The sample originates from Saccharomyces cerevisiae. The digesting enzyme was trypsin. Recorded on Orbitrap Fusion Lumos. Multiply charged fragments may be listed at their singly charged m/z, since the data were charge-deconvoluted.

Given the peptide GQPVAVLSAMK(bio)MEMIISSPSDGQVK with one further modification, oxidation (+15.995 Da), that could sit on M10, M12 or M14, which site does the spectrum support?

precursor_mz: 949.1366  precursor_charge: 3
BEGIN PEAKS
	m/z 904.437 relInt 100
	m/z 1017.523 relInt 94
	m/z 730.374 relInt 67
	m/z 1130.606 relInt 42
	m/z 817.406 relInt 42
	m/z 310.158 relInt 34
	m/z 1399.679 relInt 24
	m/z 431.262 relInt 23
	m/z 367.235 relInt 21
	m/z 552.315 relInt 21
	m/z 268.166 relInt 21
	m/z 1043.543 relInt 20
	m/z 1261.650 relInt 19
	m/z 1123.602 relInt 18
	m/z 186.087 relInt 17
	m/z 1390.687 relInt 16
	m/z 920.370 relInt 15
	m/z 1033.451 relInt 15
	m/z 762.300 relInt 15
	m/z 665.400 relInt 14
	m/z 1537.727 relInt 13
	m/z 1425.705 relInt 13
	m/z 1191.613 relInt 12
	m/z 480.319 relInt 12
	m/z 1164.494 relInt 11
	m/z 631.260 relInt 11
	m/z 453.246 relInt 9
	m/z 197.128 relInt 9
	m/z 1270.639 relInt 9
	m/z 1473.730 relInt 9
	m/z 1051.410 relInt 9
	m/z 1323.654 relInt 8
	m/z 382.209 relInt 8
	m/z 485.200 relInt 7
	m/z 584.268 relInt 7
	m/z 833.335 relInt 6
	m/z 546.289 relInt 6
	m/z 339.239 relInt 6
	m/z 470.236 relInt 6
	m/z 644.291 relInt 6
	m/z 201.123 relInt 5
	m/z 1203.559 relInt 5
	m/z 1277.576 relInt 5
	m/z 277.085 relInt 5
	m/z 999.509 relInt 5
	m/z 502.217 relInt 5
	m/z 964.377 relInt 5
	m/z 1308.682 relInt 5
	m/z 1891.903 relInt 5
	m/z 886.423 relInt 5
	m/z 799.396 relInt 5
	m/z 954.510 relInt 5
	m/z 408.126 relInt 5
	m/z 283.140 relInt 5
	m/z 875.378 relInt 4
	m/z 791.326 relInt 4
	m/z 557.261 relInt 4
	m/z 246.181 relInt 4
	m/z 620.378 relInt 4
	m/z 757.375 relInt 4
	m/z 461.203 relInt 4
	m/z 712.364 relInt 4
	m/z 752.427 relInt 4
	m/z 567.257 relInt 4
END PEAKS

Ion(s) b11 at 1308.682, y14 at 1537.727 and y15 at 1891.903: match for M12, no match for M10. A modification at M12 accounts for y12 at 1261.650 and y13 at 1390.687, whereas one at M14 does not. Site assignment: M12 (GQPVAVLSAMK(bio)M(ox)EMIISSPSDGQVK).

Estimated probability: 90%
Fragment annotation:
| m/z | ion |
|---|---|
| 186.087 | b2 |
| 197.128 | internal-PV |
| 201.123 | internal-LS |
| 246.181 | y2 |
| 268.166 | internal-PVA |
| 277.085 | internal-M(ox)E |
| 283.140 | b3 |
| 367.235 | internal-PVAV |
| 382.209 | b4 |
| 408.126 | internal-M(ox)EM |
| 431.262 | y4 |
| 453.246 | b5 |
| 480.319 | internal-PVAVL |
| 485.200 | internal-PSDGQ |
| 502.217 | internal-K(bio)M(ox) |
| 546.289 | y5 |
| 552.315 | b6 |
| 557.261 | internal-AMK(bio) |
| 584.268 | internal-PSDGQV |
| 631.260 | internal-K(bio)M(ox)E |
| 644.291 | internal-SAMK(bio) |
| 665.400 | b7 |
| 712.364 | y7-18 |
| 730.374 | y7 |
| 752.427 | b8 |
| 762.300 | internal-MK(bio)M(ox)E |
| 799.396 | y8-18 |
| 817.406 | y8 |
| 886.423 | y9-18 |
| 904.437 | y9 |
| 954.510 | b10 |
| 999.509 | y10-18 |
| 1017.523 | y10 |
| 1130.606 | y11 |
| 1261.650 | y12 |
| 1308.682 | b11 |
| 1390.687 | y13 |
| 1473.730 | y14-64 |
| 1537.727 | y14 |
| 1891.903 | y15 |